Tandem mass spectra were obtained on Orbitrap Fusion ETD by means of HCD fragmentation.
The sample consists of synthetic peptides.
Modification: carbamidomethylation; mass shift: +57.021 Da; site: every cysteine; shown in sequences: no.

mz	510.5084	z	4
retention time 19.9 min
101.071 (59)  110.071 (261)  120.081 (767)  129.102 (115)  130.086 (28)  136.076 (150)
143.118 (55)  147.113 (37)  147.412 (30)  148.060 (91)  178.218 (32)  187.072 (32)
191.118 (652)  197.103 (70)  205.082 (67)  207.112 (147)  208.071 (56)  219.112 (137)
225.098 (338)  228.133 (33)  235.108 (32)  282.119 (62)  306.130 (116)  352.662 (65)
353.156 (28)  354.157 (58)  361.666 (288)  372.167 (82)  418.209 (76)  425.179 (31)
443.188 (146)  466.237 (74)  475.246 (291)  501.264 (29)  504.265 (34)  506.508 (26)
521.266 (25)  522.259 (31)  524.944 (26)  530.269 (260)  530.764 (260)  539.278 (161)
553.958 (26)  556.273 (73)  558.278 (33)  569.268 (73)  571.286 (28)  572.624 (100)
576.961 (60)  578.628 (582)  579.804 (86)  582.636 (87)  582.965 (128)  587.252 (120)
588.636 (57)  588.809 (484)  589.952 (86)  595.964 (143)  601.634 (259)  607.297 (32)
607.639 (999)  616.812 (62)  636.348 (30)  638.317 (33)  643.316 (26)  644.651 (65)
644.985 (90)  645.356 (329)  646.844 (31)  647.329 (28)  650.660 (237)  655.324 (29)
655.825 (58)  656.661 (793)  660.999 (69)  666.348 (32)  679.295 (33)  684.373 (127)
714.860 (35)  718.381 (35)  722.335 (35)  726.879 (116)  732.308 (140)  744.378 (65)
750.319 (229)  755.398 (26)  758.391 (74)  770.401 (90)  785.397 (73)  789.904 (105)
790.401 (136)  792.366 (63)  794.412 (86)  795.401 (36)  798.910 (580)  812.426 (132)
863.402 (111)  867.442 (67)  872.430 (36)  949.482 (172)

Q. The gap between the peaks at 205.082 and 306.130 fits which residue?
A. The separation is 101.048, consistent with threonine (T) at residue mass 101.048.

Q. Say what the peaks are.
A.
ion	m/z
y1+	148.060
y2+	205.082
y3+	306.130
y5+	556.273
y6+	684.373
y7+	812.426
y8+	949.482
y8++	475.246
y9++	539.278
y10++	588.809
y11++	645.356
y12++	726.879
y13++	770.401
y16+++	607.639
y17+++	656.661
b2+	219.112
b6+	587.252
b7+	750.319
b8+	863.402
b14++	798.910
b15++	867.442
b15+++	578.628
y2-H2O+	187.072
y4-H2O+	425.179
y6-H2O+	666.348
y7-H2O+	794.412
y7-NH3+	795.401
y8-H2O++	466.237
y9-H2O++	530.269
y9-NH3++	530.764
y10-H2O++	579.804
y11-H2O++	636.348
y12-NH3++	718.381
b7-H2O+	732.308
b14-H2O++	789.904
b14-NH3++	790.401
a2+	191.118
a7+	722.335
internal SH-CO	197.103
internal FS-CO	207.112
internal SH	225.098
internal VQ	228.133
internal FS	235.108
internal SHG	282.119
internal FSH-H2O	354.157
internal FSH	372.167
imm Q	101.071
imm H	110.071
imm F	120.081
imm Y	136.076

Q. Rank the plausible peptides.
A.
1) AFSHGSYLVQHQKIHTGE (secure, 99%)